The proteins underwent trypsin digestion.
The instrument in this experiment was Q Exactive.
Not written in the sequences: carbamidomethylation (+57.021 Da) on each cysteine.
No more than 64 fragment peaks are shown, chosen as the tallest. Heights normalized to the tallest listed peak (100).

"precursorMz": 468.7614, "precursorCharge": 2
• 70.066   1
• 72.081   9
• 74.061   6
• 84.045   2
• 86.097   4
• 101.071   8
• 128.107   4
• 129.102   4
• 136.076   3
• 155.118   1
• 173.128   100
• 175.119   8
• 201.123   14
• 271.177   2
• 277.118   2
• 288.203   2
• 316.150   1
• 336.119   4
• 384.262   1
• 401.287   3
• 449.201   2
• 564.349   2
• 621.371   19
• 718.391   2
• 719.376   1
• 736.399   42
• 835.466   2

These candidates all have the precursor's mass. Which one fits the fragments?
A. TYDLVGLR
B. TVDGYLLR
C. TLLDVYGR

B; TVDGYLLR. The counts of b and y ions that match are 3 for A, 9 for B and 2 for C.

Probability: 0.99
Interpreted peaks: 72.081 Imm-V | 74.061 a1 | 86.097 Imm-L/I | 136.076 Imm-Y | 173.128 a2 | 175.119 y1 | 201.123 b2 | 271.177 y2-NH3 | 288.203 y2 | 316.150 b3 | 336.119 int. DGY | 384.262 y3-NH3 | 401.287 y3 | 449.201 int. DGYL | 564.349 y4 | 621.371 y5 | 718.391 y6-H2O | 719.376 y6-NH3 | 736.399 y6 | 835.466 y7